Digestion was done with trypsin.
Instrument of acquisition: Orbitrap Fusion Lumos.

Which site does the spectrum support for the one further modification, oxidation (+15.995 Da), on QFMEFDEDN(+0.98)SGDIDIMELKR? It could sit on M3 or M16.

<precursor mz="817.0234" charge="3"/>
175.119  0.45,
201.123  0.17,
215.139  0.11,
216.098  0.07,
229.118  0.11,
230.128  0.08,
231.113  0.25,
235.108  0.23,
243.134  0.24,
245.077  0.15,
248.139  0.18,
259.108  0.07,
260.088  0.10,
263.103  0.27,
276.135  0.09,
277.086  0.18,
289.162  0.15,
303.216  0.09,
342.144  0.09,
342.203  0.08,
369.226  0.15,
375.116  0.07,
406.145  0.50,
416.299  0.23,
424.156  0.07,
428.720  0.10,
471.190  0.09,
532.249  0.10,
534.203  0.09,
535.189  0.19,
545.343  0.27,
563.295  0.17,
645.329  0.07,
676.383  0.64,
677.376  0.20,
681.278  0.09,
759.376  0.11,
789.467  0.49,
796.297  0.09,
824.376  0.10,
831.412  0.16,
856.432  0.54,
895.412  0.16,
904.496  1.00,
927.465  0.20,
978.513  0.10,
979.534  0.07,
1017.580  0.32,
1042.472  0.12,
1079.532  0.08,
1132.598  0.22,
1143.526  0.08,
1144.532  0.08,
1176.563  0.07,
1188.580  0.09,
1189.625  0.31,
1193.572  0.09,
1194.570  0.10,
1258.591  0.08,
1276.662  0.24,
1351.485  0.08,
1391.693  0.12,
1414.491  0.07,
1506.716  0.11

Compatible with y5 at 676.383, y6 at 789.467 and y7 at 904.496: M3. Not compatible: M16. Site: M3. Peptide: QFM(+15.99)EFDEDN(+0.98)SGDIDIMELKR.

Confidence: 0.98
Assignments: [(904.496, "y7"), (676.383, "y5"), (406.145, "b3-NH3"), (789.467, "y6"), (175.119, "y1"), (1017.580, "y8"), (1189.625, "y10"), (545.343, "y4"), (263.103, "int FD"), (243.134, "int EL"), (1276.662, "y11"), (235.108, "int FD-CO"), (416.299, "y3"), (1132.598, "y9"), (535.189, "b4-NH3"), (277.086, "int M(+15.99)E"), (248.139, "a2"), (201.123, "int DI-CO"), (245.077, "int DE"), (1391.693, "y12"), (229.118, "int DI"), (215.139, "int EL-CO"), (1506.716, "y13"), (260.088, "int N(+0.98)SG"), (303.216, "y2"), (796.297, "b6-H2O"), (681.278, "b5-H2O"), (276.135, "b2"), (534.203, "b4-H2O"), (342.203, "int IDI"), (1414.491, "b12-H2O"), (424.156, "int FM(+15.99)E"), (259.108, "b2-NH3"), (375.116, "int DN(+0.98)SG")]